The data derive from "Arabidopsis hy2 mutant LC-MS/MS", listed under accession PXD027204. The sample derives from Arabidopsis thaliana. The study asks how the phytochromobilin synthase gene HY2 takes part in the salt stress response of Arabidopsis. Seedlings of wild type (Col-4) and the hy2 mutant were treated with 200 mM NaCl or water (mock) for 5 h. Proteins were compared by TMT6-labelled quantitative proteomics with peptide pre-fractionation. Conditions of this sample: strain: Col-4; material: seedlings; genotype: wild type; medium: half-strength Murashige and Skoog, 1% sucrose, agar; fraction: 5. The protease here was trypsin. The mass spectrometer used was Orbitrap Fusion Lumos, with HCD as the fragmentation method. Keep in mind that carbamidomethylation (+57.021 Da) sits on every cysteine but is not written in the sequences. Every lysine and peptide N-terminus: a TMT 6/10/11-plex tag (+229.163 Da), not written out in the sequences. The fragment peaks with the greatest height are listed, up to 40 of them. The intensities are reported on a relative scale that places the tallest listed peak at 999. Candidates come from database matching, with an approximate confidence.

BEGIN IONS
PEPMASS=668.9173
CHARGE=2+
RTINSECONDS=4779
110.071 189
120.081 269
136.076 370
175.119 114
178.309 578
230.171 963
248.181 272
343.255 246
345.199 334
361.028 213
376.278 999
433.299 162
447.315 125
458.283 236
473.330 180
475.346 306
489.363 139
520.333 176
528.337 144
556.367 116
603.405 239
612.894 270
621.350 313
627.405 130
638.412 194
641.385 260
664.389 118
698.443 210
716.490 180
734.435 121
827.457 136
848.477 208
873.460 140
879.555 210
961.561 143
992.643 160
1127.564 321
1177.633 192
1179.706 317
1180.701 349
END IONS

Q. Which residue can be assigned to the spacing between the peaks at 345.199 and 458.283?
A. The residue matching the gap of 113.084 is leucine or isoleucine (L/I), residue mass 113.084.

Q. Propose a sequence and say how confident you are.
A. DLYLNLK
Reliability: near certain, 99%

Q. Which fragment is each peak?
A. 376.278 y1; 489.363 y2; 603.405 y3; 716.490 y4; 879.555 y5; 992.643 y6; 345.199 b1; 458.283 b2; 621.350 b3; 734.435 b4; 848.477 b5; 961.561 b6; 136.076 imm(Y); 230.171 intact tag
Likely also present: IYASYGGEGIQYVK [z=3] - 475.346 y2; 638.412 y3; 664.389 b4; 827.457 b5; 1127.564 b9